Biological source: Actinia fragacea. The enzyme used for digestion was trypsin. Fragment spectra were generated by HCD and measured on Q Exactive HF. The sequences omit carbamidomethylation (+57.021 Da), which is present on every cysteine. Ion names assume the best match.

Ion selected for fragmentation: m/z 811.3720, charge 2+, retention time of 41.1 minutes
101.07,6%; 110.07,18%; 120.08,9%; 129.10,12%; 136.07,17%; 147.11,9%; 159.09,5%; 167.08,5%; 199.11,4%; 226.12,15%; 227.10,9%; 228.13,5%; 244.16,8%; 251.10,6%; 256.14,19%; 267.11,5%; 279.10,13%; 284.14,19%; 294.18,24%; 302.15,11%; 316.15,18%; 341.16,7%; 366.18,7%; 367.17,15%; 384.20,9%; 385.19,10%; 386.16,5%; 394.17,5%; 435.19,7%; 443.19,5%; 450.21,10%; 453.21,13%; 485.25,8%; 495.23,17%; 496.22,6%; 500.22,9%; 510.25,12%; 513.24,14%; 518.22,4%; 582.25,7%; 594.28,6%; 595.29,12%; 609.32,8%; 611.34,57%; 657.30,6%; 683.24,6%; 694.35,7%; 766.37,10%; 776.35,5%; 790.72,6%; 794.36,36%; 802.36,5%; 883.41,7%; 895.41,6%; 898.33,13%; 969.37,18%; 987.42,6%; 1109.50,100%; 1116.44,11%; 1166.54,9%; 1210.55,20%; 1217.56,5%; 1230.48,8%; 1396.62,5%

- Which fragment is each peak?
  316.15 y3+ +PEA, 453.21 y4+ +H, 582.25 y5+ +E, 883.41 y8+ +TTV, 1109.50 y10+ +PE, 1210.55 y11+ +T, 1396.62 y12+ +W, 226.12 b3+ +AGP, 513.24 b5+ +WT, 435.19 y4-H2O+, 495.23 b5-H2O+, 101.07 a2+, 485.25 a5+, 802.36 p-H2O++, 341.16 int(GPW), 366.18 int(VEH), 367.17 int(PWT-H2O), 385.19 int(PWT), 657.30 int(PETTVE), 110.07 Imm-H, 159.09 Imm-W

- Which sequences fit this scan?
  AGPWTPETTVEHPEA
Conf.: confident

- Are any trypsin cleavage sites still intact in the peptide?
  No.

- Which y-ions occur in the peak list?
  y3, y4, y5, y8, y10, y11 and y12.

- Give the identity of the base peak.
  It is y10+ at m/z 1109.50: the last 10 residues (PETTVEHPEA), charge 1+.